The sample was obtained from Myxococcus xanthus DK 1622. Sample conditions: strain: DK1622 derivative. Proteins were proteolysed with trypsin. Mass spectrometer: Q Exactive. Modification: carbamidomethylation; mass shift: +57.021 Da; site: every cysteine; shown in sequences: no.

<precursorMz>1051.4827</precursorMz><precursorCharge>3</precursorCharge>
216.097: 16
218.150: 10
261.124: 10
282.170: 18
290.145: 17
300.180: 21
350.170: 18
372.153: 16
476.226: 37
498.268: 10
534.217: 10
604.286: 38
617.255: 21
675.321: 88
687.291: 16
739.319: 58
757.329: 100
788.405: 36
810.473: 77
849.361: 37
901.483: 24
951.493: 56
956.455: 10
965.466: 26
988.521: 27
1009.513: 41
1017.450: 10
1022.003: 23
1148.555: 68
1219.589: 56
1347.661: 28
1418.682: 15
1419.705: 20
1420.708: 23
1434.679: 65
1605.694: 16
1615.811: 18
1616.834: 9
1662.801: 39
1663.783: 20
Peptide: CTGHTTVPYGTDTVDISQACSLIAQWDR
Probability correct: 0.99
Elemental formula: C133H206N38O47S2 | Monoisotopic mass: 3151.4339 Da | Precursor error: -2.4 ppm | Protein: Penicillin acylase family protein (MXAN_2906, Q1D8A6) | Protein positions: 581-608 | Taxon: Myxococcus xanthus | Neutral mass: 3151.426 Da | Order not fixed by the main ion series: C1-V7, P8-Y9, G10-V14, D27-R28
Explained peaks:
- 216.097: SQ internal
- 261.124: PY internal
- 290.145: y2
- 476.226: y3
- 534.217: PYGTD internal
- 604.286: y4
- 675.321: y5
- 687.291: b13-H2O++
- 739.319: b7-H2O
- 757.329: b7
- 788.405: y6
- 901.483: y7
- 988.521: y8
- 1017.450: b9
- 1148.555: y9
- 1219.589: y10
- 1347.661: y11
- 1434.679: y12
- 1605.694: b15
- 1662.801: y14